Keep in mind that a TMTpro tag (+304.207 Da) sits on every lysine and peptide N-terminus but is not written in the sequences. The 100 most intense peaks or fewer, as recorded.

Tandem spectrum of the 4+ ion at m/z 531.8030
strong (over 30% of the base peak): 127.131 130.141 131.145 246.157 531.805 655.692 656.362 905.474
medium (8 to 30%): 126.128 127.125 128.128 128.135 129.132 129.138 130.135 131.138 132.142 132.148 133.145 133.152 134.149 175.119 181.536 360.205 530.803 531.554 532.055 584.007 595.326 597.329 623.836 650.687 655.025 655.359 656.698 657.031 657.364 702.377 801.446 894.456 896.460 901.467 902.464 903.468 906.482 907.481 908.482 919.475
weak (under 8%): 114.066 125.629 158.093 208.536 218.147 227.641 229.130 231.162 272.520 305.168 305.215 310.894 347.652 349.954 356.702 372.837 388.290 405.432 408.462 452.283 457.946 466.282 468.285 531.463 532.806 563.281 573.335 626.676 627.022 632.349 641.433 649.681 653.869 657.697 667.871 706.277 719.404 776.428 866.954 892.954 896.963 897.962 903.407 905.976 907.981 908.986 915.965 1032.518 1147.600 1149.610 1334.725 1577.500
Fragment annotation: 175.119 -> y1 +R; 246.157 -> y2 +A; 468.285 -> y6++; 597.329 -> y8++ +EE; 653.869 -> y9++ +L; 231.162 -> b1++ +R; 719.404 -> b3 +EE; 360.205 -> b3++; 466.282 -> b5++ +VL; 595.326 -> b7++ +EE; 623.836 -> b8++ +G; 584.007 -> b10+++ +AK; 627.022 -> b11+++ +E; 158.093 -> y1-NH3; 229.130 -> y2-NH3; 573.335 -> b2-NH3; 702.377 -> b3-NH3; 801.446 -> b4-NH3; 531.805 -> parent++++; 305.215 -> cleaved tag; 126.128 -> reporter; 127.125 -> reporter; 127.131 -> reporter; 128.128 -> reporter; 128.135 -> reporter; 129.132 -> reporter; 129.138 -> reporter; 130.135 -> reporter; 130.141 -> reporter; 131.138 -> reporter; 131.145 -> reporter; 132.142 -> reporter; 132.148 -> reporter; 133.145 -> reporter; 133.152 -> reporter; 134.149 -> reporter; 532.055 -> parent++++ iso1
Assignment: REEVLEEGAKEAR, probability 99%
Modifications: only the fixed ones; Monoisotopic mass: 2123.1832 Da; Precursor mass error: -0.1 ppm; Share of listed intensity explained: 58%; Cleavages seen: 9 of 12; Source protein: Microtubule-associated protein 1A (Map1a, Q9QYR6); Taxon: Mus musculus; Observed mass: 2123.183 Da

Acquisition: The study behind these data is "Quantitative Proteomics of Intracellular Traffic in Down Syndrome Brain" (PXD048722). The sample was prepared from Mus musculus. The sample: strain: Ts65Dn x B6C3F1 offspring; material: cerebral cortex synaptic fraction; extract: Triton-insoluble synaptic fraction. The peptides come from proteins digested with trypsin. The data come from Orbitrap Fusion.